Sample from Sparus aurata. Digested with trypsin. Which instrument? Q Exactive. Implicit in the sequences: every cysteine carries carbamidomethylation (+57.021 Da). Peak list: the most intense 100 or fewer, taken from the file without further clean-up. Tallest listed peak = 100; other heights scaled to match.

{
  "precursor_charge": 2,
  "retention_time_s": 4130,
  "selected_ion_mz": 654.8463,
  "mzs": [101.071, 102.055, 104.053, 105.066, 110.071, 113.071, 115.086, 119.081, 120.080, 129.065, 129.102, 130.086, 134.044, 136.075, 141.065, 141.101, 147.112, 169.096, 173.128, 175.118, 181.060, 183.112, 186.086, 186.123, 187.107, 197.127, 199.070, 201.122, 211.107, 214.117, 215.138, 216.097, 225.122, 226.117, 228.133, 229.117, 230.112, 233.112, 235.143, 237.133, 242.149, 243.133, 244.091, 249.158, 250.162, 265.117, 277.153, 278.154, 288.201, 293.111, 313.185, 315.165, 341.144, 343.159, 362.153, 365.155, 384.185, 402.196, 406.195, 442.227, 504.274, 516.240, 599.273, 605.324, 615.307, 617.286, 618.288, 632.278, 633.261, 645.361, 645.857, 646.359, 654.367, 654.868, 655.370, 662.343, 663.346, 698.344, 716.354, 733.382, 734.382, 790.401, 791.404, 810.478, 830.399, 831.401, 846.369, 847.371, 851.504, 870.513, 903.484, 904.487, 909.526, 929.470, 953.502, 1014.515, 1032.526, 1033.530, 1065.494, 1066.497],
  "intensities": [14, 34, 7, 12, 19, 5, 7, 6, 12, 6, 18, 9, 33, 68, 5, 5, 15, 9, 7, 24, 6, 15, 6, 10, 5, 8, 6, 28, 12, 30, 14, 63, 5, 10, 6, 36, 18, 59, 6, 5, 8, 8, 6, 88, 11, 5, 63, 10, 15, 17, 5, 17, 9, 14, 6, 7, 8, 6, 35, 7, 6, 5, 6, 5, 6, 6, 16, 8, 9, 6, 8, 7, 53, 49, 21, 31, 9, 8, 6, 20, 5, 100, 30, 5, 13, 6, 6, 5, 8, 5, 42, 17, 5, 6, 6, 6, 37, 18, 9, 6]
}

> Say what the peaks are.
790.401 (y8); 249.158 (a2); 136.075 (immonium Y); 277.153 (b2); 903.484 (y9); 1032.526 (y10); 406.195 (b3); 102.055 (immonium E); 662.343 (y6); 791.404 (y8 isotope); 175.118 (y1); 733.382 (y7); 230.112 (int. AGT); 1033.530 (y10 isotope); 904.487 (y9 isotope); 288.201 (y2); 250.162 (a2 isotope); 278.154 (b2 isotope); 663.346 (y6 isotope); 242.149 (int. IGA); 1014.515 (y10-H2O); 716.354 (y7-NH3); 186.086 (int. GAG); 504.274 (y4); 734.382 (y7 isotope); 605.324 (y5)

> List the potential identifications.
LYEIGAGTSEIR (0.99)

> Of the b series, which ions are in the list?
b2 and b3.

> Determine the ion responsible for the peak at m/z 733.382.
m/z: 733.382 | Ion: y7 | Description: the last 7 residues (AGTSEIR), charge 1+

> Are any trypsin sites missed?
No missed sites.